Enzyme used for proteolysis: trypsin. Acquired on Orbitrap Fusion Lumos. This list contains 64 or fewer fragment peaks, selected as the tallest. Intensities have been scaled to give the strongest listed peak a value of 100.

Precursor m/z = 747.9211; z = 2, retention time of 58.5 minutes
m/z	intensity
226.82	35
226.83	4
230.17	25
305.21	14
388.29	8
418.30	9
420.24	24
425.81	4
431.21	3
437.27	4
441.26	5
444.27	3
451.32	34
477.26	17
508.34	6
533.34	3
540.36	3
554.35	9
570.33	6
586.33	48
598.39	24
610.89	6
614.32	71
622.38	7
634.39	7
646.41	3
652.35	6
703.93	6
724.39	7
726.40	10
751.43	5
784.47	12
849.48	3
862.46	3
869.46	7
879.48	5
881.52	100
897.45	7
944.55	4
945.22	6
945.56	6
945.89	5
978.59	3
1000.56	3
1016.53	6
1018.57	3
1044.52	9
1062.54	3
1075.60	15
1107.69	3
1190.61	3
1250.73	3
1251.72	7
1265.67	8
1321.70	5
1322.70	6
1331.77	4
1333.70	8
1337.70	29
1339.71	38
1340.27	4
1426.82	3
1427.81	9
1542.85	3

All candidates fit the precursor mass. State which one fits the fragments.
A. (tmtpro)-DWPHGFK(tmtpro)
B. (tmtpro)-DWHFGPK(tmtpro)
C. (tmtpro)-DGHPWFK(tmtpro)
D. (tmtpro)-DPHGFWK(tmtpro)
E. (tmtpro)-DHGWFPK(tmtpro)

It is C, (tmtpro)-DGHPWFK(tmtpro). Count of matched b and y ions: 6 for A, 4 for B, 11 for C, 5 for D and 7 for E.

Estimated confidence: 0.99
Fragment assignments:
cleaved tag 305.21
b1 420.24
internal-PWF 431.21
y4²⁺ 441.26
y1 451.32
b2 477.26
a3 586.33
y2 598.39
b3 614.32
y3 784.47
a5 869.46
y4 881.52
b5 897.45
a6 1016.53
b6 1044.52
y6 1075.60